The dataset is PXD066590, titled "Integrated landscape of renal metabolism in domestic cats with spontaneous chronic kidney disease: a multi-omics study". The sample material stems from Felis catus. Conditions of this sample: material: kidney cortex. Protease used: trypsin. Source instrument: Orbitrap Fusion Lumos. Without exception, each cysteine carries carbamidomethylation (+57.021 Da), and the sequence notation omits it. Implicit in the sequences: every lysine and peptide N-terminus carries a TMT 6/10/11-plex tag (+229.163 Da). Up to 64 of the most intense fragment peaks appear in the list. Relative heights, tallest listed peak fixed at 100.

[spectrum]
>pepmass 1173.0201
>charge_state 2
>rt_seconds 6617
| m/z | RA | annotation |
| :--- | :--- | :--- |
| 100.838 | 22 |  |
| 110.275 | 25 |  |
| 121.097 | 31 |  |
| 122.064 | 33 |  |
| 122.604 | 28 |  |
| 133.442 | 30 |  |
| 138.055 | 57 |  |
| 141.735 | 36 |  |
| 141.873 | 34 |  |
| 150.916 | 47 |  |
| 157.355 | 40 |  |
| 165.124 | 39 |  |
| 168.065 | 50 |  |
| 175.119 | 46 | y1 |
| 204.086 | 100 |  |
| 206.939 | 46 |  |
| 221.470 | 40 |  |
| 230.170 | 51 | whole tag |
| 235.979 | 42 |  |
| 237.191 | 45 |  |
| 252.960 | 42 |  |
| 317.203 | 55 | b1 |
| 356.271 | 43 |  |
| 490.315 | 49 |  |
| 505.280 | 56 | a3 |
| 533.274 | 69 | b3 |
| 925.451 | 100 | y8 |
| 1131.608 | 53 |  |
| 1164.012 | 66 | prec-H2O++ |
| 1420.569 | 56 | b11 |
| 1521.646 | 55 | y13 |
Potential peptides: {"SSEYGAGYTCDSGLSGWYR": "90%"}
Modified residues: only the fixed ones; Elemental formula: C99[13C]4H146N25[15N]O35S; Intensity explained: 37%; Bond coverage: 5 of 18; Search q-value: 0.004; Measured neutral mass: 2344.026 Da